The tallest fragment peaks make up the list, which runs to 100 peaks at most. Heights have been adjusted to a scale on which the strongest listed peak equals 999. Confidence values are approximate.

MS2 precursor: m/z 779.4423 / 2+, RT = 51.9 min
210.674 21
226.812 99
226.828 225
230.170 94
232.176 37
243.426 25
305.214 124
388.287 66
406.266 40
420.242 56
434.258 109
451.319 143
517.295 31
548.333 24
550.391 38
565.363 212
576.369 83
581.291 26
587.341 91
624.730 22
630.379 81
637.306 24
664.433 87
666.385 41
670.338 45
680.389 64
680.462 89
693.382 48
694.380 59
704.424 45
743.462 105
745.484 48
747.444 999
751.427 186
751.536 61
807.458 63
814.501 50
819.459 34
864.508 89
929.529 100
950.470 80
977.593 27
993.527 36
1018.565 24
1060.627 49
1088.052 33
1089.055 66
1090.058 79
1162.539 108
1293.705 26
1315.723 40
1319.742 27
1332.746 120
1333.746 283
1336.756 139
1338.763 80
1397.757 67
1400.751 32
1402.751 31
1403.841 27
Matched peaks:
451.319 y1
565.363 y2
680.389 y3
751.427 y4
864.508 y5
977.593 y6
434.258 b1
581.291 b2
694.380 b3
807.458 b4
993.527 b6
548.333 y2-NH3
1060.627 y7-CH4SO
517.295 b2-CH4SO
630.379 b3-CH4SO
743.462 b4-CH4SO
814.501 b5-CH4SO
929.529 b6-CH4SO
406.266 a1
666.385 a3
747.444 precursor-CH4SO²⁺
305.214 whole tag
Interpretation: [TMTpro]-EM[Oxidation]IIADNK[TMTpro]
Match probability: 0.99
Modified residues: a TMTpro tag on the N-terminus, oxidation on M2 and a TMTpro tag on K8
Chemical formula: C55[13C]14H118N12[15N]4O21S
Calculated monoisotopic mass: 1556.8729 Da
Explained intensity: 51%
Bond coverage: 7 of 7
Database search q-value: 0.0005
Source protein: Pyruvate, phosphate dikinase (ppdK, Q6MNT6)
Measured neutral mass: 1556.870 Da
Residues whose order the peaks leave open: none

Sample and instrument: Sample origin: Bdellovibrio bacteriovorus HD100. Conditions of this sample: strain: HD100 and K-12 MG1655; material: cell pellet; genotype: wild type; medium: Ca/HEPES buffer. Digestion: trypsin. The mass spectrometer was Orbitrap Fusion Lumos.